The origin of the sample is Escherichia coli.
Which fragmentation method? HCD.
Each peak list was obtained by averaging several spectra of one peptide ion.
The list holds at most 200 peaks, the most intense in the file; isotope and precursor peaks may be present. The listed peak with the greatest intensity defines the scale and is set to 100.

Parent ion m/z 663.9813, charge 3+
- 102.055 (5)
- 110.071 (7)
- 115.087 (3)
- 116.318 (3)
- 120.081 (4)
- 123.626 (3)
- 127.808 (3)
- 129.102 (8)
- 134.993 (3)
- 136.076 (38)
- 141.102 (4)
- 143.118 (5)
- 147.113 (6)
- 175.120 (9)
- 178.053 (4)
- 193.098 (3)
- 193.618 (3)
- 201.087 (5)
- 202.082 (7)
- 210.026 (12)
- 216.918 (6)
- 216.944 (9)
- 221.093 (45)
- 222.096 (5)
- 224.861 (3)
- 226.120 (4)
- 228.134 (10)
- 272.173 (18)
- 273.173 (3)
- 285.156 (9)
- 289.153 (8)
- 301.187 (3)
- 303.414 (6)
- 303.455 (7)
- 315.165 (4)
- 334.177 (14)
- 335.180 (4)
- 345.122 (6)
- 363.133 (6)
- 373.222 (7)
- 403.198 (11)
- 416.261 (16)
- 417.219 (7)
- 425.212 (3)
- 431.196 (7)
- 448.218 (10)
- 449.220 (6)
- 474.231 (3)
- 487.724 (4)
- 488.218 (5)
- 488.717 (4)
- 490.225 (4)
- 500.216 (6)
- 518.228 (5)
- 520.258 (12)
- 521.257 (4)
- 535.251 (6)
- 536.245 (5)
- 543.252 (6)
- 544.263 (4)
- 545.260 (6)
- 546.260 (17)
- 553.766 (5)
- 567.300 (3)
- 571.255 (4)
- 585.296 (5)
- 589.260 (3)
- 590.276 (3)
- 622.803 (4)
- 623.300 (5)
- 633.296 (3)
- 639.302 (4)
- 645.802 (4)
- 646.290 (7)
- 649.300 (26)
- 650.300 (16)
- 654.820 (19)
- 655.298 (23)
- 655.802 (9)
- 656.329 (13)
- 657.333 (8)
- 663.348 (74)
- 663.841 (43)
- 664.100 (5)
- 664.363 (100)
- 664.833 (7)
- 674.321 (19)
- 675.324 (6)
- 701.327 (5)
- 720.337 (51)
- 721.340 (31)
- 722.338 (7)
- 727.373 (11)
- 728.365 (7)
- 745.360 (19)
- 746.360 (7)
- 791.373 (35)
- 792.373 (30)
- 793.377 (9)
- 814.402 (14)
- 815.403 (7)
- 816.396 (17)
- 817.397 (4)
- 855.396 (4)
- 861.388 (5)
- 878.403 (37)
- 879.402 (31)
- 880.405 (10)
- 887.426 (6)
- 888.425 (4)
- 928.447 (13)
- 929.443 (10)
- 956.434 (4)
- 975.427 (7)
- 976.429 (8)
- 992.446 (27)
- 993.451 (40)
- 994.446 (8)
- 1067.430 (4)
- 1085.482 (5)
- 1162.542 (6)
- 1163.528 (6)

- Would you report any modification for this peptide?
  Yes. To be listed: oxidation on M4.

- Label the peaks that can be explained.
  102.055: E immonium, 175.120: y1, 345.122: b4-H2O, 363.133: b4, 417.219: y3, 546.260: y4, 674.321: y5, 675.324: y5 isotope, 701.327: b7, 745.360: y6, 746.360: y6 isotope, 814.402: y15 2+, 816.396: y7, 817.397: y7 isotope, 855.396: b9-H2O, 887.426: y8, 888.425: y8 isotope, 1085.482: b11-H2O

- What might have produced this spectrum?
    GGTM[Oxidation]PQLTATEAAAQENQR	99%

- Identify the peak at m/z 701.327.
  What appears at m/z 701.327 is b7, namely the first 7 residues (GGTMPQL), charge 1+.